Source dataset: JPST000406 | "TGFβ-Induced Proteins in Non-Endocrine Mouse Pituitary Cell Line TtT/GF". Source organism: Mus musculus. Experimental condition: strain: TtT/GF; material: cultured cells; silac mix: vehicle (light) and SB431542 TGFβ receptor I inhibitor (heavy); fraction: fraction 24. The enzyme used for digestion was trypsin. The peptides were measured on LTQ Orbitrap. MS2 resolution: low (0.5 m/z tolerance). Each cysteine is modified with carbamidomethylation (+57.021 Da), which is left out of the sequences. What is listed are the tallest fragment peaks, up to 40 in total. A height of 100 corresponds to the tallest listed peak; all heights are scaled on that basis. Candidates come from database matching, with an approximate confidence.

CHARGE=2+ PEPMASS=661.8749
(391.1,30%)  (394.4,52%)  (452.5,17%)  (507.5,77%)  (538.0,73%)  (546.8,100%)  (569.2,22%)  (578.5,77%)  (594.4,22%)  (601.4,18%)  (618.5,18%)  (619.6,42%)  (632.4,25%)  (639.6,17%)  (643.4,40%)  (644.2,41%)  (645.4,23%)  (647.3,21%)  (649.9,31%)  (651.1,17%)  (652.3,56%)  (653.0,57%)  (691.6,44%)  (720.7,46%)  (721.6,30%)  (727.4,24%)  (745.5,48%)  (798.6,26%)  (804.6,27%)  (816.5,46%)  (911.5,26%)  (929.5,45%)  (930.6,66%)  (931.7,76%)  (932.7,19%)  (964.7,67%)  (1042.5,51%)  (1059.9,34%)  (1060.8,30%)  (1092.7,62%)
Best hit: TEQCLLALLQK[Label:13C(6)] (confidence 99%)
Chemical formula: C51[13C]6H101N15O18S
Calculated monoisotopic mass: 1321.7371 Da
Matched intensity: 52%
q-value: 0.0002
Organism: Mus musculus
Fragment assignments: y3 394.4; y4 507.5; y9(2+) 546.8; y5 578.5; b5 632.4; precursor-H2O(2+) 653.0; y6 691.6; b6-H2O 727.4; b6 745.5; b7-H2O 798.6; y7 804.6; b7 816.5; b8-H2O 911.5; b8 929.5; y8 964.7; b9 1042.5; y9 1092.7